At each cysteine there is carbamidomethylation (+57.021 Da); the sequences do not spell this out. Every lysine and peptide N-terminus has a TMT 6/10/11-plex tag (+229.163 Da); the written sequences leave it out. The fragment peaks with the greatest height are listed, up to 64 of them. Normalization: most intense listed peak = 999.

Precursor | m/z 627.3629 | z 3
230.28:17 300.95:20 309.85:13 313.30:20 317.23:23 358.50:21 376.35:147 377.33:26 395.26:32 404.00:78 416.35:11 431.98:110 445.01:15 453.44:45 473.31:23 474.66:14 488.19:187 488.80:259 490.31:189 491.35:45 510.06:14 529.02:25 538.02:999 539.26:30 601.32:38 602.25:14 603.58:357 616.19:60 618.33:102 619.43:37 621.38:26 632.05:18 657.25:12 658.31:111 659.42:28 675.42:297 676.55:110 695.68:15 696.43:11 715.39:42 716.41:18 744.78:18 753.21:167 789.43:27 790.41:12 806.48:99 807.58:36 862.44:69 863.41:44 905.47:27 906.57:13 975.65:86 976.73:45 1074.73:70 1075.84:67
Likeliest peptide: SAVEVFIVMGQNK (0.99)
Modified residues: only the fixed ones
Chemical formula: C79[13C]8H144N18[15N]2O23S
Calculated monoisotopic mass: 1879.0643 Da
Precursor mass error: +1.4 ppm
Share of listed intensity explained: 84%
Backbone bonds with an ion: 10 of 12
Protein: Cullin 1 (PAPYR_2292, A0ABQ8UQZ9)
Protein positions: 226-238
Observed mass: 1879.067 Da
Annotation: 317.23 is b1, 376.35 is y1, 377.33 is y1 13C, 431.98 is b6^2, 453.44 is y6^2, 473.31 is y2-NH3, 488.19 is b7^2, 490.31 is y2, 491.35 is y2 13C, 529.02 is b8-H2O^2, 538.02 is b8^2, 601.32 is y3-NH3, 602.25 is y3-NH3 13C, 603.58 is b9^2, 616.19 is b4, 618.33 is y3, 619.43 is y3 13C, 658.31 is y4-NH3, 659.42 is y4-NH3 13C, 675.42 is y4, 676.55 is y4 13C, 715.39 is b5, 716.41 is b5 13C, 753.21 is b12^2, 789.43 is y5-NH3, 790.41 is y5-NH3 13C, 806.48 is y5, 807.58 is y5 13C, 862.44 is b6, 863.41 is b6 13C, 905.47 is y6, 906.57 is y6 13C, 975.65 is b7, 976.73 is b7 13C, 1074.73 is b8

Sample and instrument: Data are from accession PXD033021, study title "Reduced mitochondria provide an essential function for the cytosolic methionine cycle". Sample origin: Paratrimastix pyriformis. The study maps the subcellular proteome of the free-living anaerobic flagellate Paratrimastix pyriformis, which has reduced mitochondria, using LOPIT. Differential centrifugation fractions were TMT-labelled, pooled into one multiplex and split into high-pH reversed-phase fractions, to assign proteins to organelles including those of one-carbon folate metabolism. Experimental condition: material: cells; tmt channels: differential centrifugation subcellular fractions (LOPIT). The enzyme used for digestion was trypsin. Spectra from Orbitrap Fusion, fragmentation method CID. The fragment scans are low resolution (about ±0.5 m/z).